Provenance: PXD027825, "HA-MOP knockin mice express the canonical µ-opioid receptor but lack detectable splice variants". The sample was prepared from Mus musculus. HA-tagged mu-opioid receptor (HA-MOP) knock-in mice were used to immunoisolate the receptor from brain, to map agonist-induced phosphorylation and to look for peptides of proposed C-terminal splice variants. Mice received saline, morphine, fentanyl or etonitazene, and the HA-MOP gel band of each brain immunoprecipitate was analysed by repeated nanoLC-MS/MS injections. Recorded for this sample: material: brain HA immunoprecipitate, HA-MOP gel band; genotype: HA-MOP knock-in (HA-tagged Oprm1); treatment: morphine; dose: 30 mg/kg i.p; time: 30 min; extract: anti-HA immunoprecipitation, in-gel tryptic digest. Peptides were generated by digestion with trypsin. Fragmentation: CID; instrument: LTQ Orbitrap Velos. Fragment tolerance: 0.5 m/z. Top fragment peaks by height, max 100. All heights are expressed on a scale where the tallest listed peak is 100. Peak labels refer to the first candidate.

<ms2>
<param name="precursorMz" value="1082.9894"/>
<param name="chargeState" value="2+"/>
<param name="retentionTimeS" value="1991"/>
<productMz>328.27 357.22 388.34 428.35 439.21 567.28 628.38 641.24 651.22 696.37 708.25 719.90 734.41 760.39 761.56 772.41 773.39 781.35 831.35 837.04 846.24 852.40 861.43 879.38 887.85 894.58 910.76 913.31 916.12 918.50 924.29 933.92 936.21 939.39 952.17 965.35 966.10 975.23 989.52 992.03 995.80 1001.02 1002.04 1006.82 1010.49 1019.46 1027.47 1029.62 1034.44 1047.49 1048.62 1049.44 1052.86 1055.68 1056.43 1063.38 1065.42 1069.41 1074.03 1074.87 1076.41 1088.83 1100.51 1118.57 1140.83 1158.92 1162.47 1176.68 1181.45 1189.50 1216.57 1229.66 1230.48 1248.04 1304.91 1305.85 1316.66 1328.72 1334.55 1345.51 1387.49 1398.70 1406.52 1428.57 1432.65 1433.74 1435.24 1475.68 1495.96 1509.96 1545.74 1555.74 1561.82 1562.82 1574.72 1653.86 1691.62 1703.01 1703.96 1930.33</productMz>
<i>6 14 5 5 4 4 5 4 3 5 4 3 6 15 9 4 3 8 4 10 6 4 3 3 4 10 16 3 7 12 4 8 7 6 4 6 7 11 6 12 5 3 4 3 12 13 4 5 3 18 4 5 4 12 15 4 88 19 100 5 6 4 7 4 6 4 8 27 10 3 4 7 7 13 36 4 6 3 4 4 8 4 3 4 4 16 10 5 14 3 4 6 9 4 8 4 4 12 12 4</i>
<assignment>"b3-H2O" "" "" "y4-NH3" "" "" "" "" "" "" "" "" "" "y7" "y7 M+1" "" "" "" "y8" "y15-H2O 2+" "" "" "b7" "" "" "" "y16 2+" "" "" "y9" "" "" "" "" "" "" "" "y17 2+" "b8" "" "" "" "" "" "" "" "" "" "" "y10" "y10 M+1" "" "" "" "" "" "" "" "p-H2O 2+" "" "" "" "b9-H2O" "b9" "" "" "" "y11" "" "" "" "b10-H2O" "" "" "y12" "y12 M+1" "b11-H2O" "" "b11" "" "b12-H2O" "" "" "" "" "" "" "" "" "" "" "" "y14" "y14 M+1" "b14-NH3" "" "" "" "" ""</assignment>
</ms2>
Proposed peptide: ESEEEEKKEESAGEEQVAK
Confidence in the match: very high
Share of listed intensity explained: 39%
Bond coverage: 9 of 18
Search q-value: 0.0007
Source protein: Neurofilament light polypeptide (Nefl, P08551)
Organism: Mus musculus
Observed mass: 2163.964 Da